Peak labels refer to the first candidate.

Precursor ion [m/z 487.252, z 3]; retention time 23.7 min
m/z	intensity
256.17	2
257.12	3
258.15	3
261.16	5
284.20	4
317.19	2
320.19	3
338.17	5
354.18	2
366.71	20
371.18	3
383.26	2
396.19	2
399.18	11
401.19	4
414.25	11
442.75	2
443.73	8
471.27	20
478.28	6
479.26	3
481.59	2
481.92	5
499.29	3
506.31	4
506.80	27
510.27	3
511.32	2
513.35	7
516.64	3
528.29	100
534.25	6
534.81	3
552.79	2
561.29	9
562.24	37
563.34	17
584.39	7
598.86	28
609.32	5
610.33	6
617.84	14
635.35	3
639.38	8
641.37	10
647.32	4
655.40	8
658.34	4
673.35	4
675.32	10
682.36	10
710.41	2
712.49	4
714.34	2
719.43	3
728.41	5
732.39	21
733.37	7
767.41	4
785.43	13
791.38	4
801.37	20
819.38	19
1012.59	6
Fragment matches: 258.15 = int LGS; 317.19 = y3; 338.17 = b6(2+); 371.18 = a4; 399.18 = b4; 401.19 = b8-H2O(2+); 414.25 = y4; 471.27 = y5; 528.29 = y6; 534.25 = a5; 562.24 = b5; 641.37 = y7; 675.32 = b6; 714.34 = b7-H2O; 728.41 = y8; 767.41 = y9-H2O; 785.43 = y9; 791.38 = a8; 801.37 = b8-H2O; 819.38 = b8
Best hit: HGGFYLGSIGGPAAR
Estimated confidence: confident
Modified residues: none
Formula: C66H98N20O18
Calculated mass: 1458.7368 Da
Explained intensity: 50%
Species: Myxococcus xanthus
Precursor neutral mass: 1458.734 Da
Likely co-fragmented peptide: ILGVQQIAIGGADKAPLRK, 4+, precursor 487.80. Ions: 284.20 = b3; 383.26 = b4; 511.32 = b5; 513.35 = y4; 584.39 = y5; 639.38 = b6; 712.49 = y6; 1012.59 = y10

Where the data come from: The sample is from Myxococcus xanthus DK 1622. Sample conditions: strain: DK1622 background; material: cells. The peptides result from digestion with trypsin. The fragmentation method was HCD, and the measurements were made on Orbitrap Exploris 480.